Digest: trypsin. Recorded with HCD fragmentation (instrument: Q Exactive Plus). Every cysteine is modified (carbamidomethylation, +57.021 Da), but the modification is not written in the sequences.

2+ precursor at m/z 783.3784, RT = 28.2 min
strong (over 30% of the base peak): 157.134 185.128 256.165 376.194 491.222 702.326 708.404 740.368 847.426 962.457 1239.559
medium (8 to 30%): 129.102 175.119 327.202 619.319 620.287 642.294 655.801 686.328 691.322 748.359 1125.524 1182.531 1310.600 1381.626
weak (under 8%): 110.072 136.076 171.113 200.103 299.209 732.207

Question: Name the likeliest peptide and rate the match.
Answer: ALAAGGYDVEKN(deam)NSR (near certain, 98%)

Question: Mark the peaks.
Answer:
- 136.076: imm Y
- 157.134: a2
- 175.119: y1
- 185.128: b2
- 200.103: int AAG
- 256.165: b3
- 299.209: a4
- 327.202: b4
- 376.194: y3
- 491.222: y4
- 619.319: y5
- 620.287: y11 2+
- 655.801: y12 2+
- 691.322: y13 2+
- 748.359: y6
- 847.426: y7
- 962.457: y8
- 1125.524: y9
- 1182.531: y10
- 1239.559: y11
- 1310.600: y12
- 1381.626: y13